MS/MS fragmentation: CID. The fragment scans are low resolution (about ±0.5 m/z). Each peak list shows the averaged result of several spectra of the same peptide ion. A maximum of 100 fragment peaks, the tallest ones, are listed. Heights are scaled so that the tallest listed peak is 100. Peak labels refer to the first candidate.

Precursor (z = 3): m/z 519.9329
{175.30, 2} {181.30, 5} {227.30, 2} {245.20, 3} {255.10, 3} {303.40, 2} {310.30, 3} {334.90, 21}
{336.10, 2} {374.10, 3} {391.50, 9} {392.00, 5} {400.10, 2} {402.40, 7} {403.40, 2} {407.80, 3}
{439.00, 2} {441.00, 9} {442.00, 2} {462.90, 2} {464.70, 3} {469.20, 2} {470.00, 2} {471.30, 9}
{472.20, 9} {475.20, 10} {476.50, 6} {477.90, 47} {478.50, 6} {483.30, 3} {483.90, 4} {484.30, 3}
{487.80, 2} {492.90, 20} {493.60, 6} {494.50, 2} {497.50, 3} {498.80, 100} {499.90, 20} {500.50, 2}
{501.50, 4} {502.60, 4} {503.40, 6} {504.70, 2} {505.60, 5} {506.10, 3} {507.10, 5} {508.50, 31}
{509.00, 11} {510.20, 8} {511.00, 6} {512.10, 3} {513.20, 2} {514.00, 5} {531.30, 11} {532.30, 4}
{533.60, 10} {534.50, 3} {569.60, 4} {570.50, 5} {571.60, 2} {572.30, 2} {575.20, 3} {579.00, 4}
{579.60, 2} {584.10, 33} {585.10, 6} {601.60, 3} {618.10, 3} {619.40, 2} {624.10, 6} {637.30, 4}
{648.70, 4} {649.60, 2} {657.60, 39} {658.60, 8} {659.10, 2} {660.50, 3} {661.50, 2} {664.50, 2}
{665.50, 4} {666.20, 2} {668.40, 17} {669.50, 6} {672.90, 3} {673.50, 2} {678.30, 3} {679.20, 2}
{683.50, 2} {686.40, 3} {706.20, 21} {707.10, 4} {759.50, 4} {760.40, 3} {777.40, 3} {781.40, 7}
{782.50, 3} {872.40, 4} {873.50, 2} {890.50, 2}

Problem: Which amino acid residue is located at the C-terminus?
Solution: Residue: arginine (R).

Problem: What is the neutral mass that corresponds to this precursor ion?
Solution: It is 1556.777 Da, since (m/z − 1.00728) × 3 gives that value.

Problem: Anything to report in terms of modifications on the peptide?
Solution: Yes. Modification(s): oxidation on M1.

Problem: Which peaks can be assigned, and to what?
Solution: {"245.20": "b2", "334.90": "y5²⁺", "391.50": "y6²⁺", "441.00": "y7²⁺", "471.30": "y12³⁺", "475.20": "b4-H2O", "531.30": "y4", "532.30": "y4 M+1", "533.60": "y9²⁺", "584.10": "y10²⁺", "657.60": "y11²⁺", "668.40": "y5", "669.50": "y5 M+1", "678.30": "b6", "679.20": "b6 M+1", "706.20": "y12²⁺", "777.40": "b7", "781.40": "y6", "782.50": "y6 M+1", "890.50": "b8"}

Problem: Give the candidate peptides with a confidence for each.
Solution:
#1 M[+15.9949]PFTNAVIHEVQR, high

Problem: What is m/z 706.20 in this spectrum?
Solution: The signal at m/z 706.20 is annotated y12²⁺: the last 12 residues (PFTNAVIHEVQR), charge 2+.